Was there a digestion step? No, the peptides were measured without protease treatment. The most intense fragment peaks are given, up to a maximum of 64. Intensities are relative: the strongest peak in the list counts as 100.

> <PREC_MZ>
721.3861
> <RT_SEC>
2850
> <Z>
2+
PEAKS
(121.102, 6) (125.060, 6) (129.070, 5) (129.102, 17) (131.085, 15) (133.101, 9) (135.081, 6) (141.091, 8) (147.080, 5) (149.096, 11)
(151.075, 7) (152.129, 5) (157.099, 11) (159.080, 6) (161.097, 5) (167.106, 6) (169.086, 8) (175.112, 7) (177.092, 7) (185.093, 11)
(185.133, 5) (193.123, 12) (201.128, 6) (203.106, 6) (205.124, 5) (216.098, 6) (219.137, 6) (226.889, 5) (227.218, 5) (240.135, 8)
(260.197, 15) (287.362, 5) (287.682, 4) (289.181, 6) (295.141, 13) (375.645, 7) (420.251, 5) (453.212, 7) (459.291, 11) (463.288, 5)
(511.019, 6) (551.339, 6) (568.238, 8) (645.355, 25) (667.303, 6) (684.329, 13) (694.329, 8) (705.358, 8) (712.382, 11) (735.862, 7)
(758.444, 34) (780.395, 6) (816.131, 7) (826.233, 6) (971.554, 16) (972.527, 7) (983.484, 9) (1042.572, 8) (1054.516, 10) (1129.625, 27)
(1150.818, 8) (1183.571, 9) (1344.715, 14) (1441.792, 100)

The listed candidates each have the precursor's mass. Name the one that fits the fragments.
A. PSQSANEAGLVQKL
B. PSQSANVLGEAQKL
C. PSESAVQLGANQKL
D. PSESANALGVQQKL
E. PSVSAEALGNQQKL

Answer: B

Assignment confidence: confident
Peak identities: 758.444: y7 | 1129.625: y11 | 645.355: y6 | 971.554: y9 | 260.197: y2 | 1344.715: y13 | 295.141: b3-H2O | 684.329: b7 | 712.382: precursor-H2O++ | 459.291: y4 | 185.093: b2 | 157.099: a2 | 1054.516: b11 | 983.484: b10 | 568.238: b6-NH3 | 453.212: b5-H2O | 667.303: b7-NH3 | 780.395: b8-NH3 | 420.251: y8-H2O++